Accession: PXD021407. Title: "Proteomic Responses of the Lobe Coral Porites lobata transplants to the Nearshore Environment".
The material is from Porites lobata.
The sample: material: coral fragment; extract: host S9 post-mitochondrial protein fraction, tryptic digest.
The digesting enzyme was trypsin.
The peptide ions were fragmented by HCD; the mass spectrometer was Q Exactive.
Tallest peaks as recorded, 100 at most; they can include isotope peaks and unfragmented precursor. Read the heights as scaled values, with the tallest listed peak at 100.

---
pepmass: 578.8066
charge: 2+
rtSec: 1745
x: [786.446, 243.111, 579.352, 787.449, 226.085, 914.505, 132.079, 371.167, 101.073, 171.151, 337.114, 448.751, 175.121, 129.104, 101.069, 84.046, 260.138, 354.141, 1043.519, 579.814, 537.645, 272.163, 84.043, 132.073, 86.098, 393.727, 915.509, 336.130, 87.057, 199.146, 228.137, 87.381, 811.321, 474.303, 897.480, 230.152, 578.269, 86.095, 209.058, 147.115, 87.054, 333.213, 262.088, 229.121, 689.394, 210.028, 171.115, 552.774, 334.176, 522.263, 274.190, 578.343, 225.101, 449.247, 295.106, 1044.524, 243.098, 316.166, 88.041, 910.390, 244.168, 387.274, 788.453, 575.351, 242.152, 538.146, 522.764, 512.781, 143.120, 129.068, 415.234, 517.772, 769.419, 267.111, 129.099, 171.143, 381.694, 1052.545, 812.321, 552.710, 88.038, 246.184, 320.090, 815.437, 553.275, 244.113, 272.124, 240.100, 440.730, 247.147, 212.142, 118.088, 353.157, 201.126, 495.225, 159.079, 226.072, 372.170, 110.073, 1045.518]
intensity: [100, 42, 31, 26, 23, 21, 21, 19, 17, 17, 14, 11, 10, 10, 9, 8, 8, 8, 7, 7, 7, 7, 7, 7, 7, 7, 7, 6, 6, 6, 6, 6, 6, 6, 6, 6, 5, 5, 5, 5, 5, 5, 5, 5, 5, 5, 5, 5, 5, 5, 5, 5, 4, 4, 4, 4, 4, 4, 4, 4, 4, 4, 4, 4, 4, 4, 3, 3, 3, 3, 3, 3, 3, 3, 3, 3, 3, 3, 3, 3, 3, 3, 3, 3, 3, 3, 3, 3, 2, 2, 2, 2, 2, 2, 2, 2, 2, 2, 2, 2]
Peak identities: imm(Q-17) (84.043) | imm(L/I) (86.095) | a1 (87.054) | y1 (175.121) | b2-18 (225.101) | b2-17 (226.085) | b2 (243.111) | b2 iso1 (244.113) | y2 (274.190) | b3-18 (353.157) | b3-17 (354.141) | b3 (371.167) | b3 iso1 (372.170) | y3 (387.274) | y7^2 (393.727) | y8-18^2 (448.751) | y8-17^2 (449.247) | y4 (474.303) | y9-18^2 (512.781) | y5 (575.351) | y6 (689.394) | y7-17 (769.419) | y7 (786.446) | y7 iso1 (787.449) | y7 iso2 (788.453) | y8-17 (897.480) | y8 (914.505) | y8 iso1 (915.509)
Rank 1: NQQPNTSLVR, 0.99
Modified residues: none
Matched intensity: 47%
Cleavages seen: 8 of 9
Protein match: Large ribosomal subunit protein eL33 (PLOB_00006102, A0ABN8QFV6)
Protein positions: 18-27
Observed mass: 1155.599 Da